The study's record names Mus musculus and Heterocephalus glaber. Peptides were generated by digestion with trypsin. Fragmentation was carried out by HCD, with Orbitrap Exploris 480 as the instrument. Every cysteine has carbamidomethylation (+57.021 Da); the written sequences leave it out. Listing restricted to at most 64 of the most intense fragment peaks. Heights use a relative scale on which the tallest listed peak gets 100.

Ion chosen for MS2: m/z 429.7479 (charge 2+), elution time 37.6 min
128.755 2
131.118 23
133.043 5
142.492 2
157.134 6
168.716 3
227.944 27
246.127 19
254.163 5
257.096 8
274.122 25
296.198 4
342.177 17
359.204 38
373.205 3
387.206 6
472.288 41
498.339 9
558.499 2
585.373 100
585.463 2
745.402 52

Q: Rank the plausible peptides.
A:
#1 LCLIPRS - secure, 99%

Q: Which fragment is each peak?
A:
133.04  immonium C(cam)
246.13  a2
254.16  int. PR
274.12  b2
342.18  y3-NH3
359.20  y3
373.21  y6²⁺
387.21  b3
472.29  y4
585.37  y5
745.40  y6

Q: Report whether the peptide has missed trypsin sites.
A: 1 in total, after R6.

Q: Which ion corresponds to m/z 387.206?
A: The identity of the m/z 387.206 peak is b3: the first 3 residues (LCL), charge 1+.

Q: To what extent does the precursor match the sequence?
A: Expected m/z 429.7469; deviation +2.3 ppm.

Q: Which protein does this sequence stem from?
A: Cytochrome P450 2E1 (GW7_03412, G5B0T5, Heterocephalus glaber), residues 488 to 494 (shared; other genes: 2).